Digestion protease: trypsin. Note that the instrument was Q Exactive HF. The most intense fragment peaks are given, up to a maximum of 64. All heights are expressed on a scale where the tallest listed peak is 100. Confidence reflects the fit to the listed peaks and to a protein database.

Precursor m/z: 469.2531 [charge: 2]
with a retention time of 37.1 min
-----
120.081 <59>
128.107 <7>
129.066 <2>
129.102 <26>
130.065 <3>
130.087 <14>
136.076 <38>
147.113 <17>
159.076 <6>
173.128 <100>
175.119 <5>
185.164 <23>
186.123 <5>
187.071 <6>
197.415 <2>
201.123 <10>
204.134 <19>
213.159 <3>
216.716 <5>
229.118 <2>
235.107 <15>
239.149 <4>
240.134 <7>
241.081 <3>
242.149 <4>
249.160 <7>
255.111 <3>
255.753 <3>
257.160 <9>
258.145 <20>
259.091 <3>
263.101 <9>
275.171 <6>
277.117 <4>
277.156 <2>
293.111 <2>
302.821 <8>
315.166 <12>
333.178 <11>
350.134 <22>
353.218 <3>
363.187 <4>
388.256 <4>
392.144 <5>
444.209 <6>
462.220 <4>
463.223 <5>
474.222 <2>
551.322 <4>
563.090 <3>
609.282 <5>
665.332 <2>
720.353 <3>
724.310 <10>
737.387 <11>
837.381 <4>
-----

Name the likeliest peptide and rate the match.
SLGEYLQK
Confidence: very high, 99%

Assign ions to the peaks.
173.128 -> a2, 136.076 -> imm Y, 129.102 -> y1-H2O, 350.134 -> int GEY, 258.145 -> b3, 147.113 -> y1, 130.087 -> y1-NH3, 737.387 -> y6, 201.123 -> b2, 257.160 -> y2-H2O, 240.134 -> b3-H2O, 249.160 -> int YL-CO, 159.076 -> int GE-CO, 187.071 -> int GE, 275.171 -> y2, 463.223 -> int LGEY, 242.149 -> int LQ, 551.322 -> y4, 388.256 -> y3, 720.353 -> y6-NH3, 293.111 -> int EY, 277.156 -> int YL

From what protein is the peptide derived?
Probable GTP-binding protein EngB (engB, B4EZ64, Proteus mirabilis), residues 98 to 105.

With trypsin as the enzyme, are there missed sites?
Missed cleavages: none.